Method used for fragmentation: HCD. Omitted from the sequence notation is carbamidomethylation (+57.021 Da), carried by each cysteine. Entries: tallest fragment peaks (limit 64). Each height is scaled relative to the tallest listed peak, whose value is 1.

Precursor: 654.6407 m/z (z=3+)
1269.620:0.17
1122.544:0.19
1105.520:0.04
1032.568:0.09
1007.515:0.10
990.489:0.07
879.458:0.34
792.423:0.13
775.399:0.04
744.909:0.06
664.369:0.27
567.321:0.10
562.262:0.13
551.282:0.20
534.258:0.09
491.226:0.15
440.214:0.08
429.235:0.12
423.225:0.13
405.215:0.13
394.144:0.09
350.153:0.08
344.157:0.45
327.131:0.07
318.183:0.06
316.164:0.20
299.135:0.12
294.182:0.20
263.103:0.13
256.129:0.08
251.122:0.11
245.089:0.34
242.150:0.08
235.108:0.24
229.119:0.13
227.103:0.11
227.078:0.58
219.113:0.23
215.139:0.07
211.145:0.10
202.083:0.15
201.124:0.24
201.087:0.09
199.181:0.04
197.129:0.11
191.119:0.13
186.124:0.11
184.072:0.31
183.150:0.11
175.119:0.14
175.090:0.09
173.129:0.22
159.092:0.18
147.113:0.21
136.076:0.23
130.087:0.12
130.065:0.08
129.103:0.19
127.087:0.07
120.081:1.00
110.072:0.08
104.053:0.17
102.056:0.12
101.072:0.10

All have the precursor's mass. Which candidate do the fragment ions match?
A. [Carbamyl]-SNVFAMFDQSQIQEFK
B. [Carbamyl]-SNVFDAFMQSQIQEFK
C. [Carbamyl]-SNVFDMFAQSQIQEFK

Answer: A
Matched b and y ions stand at 14 for A, 11 for B and 11 for C.

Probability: 99%
Peak annotations:
120.08 → F immonium
227.08 → b2-H2O
344.16 → b3
245.09 → b2
879.46 → y7
664.37 → y5
235.11 → FD-CO internal
219.11 → FA internal
147.11 → y1
551.28 → y4
294.18 → y2
316.16 → a3
1122.54 → y9
129.10 → y1-H2O
104.05 → M immonium
1269.62 → y10
491.23 → b4
792.42 → y6
263.10 → FD internal
423.23 → y3
562.26 → b5
405.22 → y3-H2O
191.12 → FA-CO internal
130.09 → y1-NH3
102.06 → E immonium
1007.52 → y8
101.07 → Q immonium
394.14 → MFD internal
534.26 → y4-NH3
350.15 → FAM internal
242.15 → QI internal
327.13 → b3-NH3
990.49 → y8-NH3
318.18 → VFA internal
775.40 → y6-NH3
1105.52 → y9-NH3